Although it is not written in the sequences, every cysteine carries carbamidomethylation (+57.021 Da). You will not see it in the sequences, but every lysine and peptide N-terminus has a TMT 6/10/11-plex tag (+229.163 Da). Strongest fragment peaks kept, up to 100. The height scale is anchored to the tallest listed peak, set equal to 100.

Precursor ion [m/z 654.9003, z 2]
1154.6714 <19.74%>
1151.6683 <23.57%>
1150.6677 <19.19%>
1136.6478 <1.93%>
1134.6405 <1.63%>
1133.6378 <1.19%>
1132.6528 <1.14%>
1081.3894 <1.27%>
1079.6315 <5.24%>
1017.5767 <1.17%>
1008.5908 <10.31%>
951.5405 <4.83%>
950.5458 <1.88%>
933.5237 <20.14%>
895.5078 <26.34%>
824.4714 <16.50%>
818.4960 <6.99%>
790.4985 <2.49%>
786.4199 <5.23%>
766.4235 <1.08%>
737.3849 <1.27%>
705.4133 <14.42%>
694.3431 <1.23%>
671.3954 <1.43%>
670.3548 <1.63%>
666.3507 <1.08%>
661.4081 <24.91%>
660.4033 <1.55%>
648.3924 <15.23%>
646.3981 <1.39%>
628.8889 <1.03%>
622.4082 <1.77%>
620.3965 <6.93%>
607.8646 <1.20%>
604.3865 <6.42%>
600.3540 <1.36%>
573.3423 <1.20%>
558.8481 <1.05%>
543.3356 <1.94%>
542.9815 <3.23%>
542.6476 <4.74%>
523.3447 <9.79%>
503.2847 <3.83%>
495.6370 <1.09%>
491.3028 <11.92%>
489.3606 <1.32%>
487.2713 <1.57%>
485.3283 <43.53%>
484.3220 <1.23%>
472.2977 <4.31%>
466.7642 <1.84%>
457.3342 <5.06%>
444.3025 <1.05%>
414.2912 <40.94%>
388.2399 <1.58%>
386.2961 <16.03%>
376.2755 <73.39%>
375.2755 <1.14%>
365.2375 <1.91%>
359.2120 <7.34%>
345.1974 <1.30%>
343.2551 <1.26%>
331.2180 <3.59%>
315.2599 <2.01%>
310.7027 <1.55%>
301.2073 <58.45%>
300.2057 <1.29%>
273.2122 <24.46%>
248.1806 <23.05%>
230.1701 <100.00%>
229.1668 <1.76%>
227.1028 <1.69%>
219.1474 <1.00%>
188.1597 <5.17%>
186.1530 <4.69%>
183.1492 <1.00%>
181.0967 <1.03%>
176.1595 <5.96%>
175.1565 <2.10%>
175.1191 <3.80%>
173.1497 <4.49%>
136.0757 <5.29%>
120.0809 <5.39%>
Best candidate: ALAYGLDK, 0.50; AIAYGLDK, 0.50
Mass alone cannot separate the I and L versions.
Precursor neutral mass: 1307.786 Da
Explained peaks, assuming the first: y1 = 376.2755, y2 = 491.3028, y3 = 604.3865, y4 = 661.4081, y5 = 824.4714, y6 = 895.5078, y7 = 1008.5908, b1 = 301.2073, b2 = 414.2912, b3 = 485.3283, b4 = 648.3924, b5 = 705.4133, b6 = 818.4960, b7 = 933.5237, a1 = 273.2122, a2 = 386.2961, a3 = 457.3342, a4 = 620.3965, a6 = 790.4985, Imm-Y = 136.0757, tag ion = 230.1701

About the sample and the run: The origin of the sample is Homo sapiens. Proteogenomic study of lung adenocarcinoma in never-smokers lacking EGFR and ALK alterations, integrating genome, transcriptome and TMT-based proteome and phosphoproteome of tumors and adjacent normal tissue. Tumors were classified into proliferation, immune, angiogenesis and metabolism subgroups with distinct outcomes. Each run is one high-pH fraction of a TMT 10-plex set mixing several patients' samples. Sample details: material: lung tissue; clinical group: never-smoker lung adenocarcinoma without EGFR or ALK alteration; extract: tryptic peptides, high-pH reversed-phase fraction, global proteome; fraction: 11. Digestion protease: trypsin. MS/MS on Q Exactive, fragmentation by HCD.